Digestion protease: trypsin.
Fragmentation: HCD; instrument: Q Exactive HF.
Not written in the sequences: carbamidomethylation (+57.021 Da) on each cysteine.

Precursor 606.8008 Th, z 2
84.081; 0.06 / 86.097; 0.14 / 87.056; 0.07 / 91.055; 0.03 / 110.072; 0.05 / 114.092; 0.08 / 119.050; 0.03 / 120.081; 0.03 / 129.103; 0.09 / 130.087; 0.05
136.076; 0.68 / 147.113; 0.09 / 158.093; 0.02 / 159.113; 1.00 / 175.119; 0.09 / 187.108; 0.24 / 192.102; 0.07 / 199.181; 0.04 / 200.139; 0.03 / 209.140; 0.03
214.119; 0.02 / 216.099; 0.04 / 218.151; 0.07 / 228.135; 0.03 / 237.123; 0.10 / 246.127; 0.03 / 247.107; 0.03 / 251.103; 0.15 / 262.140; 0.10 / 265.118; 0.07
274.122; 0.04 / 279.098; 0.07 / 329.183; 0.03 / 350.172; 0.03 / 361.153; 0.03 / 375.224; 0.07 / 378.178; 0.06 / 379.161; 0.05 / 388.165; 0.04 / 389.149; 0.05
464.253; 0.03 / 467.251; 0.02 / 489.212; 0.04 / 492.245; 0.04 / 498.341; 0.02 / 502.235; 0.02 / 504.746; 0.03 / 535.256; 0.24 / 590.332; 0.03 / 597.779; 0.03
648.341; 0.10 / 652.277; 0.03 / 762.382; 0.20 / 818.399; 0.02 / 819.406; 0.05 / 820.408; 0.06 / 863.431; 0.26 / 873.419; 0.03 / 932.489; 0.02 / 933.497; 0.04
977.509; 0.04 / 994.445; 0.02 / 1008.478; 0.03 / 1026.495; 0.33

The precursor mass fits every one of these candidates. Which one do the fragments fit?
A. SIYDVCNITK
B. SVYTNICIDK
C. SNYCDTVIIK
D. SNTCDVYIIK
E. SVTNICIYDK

B (SVYTNICIDK). Tally of matched b and y ions: 1 for A, 10 for B, 1 for C, 1 for D and 4 for E.

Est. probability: 99%
Explained peaks: {"immonium K-NH3": 84.081, "immonium L/I": 86.097, "immonium N": 87.056, "y1-H2O": 129.103, "y1-NH3": 130.087, "immonium Y": 136.076, "y1": 147.113, "a2": 159.113, "b2": 187.108, "internal NI-CO": 200.139, "internal TN": 216.099, "internal NI": 228.135, "internal YT-CO": 237.123, "internal IC-CO": 246.127, "internal YT-H2O": 247.107, "y2": 262.140, "internal YT": 265.118, "internal IC": 274.122, "internal TNI": 329.183, "b3": 350.172, "internal YTN-H2O": 361.153, "y3": 375.224, "internal YTN": 379.161, "internal NIC": 388.165, "internal CID": 389.149, "internal TNIC": 489.212, "internal YTNI": 492.245, "internal ICID": 502.235, "y8-H2O²⁺": 504.746, "y4": 535.256, "y5": 648.341, "y6": 762.382, "y7": 863.431, "y8-H2O": 1008.478, "y8": 1026.495}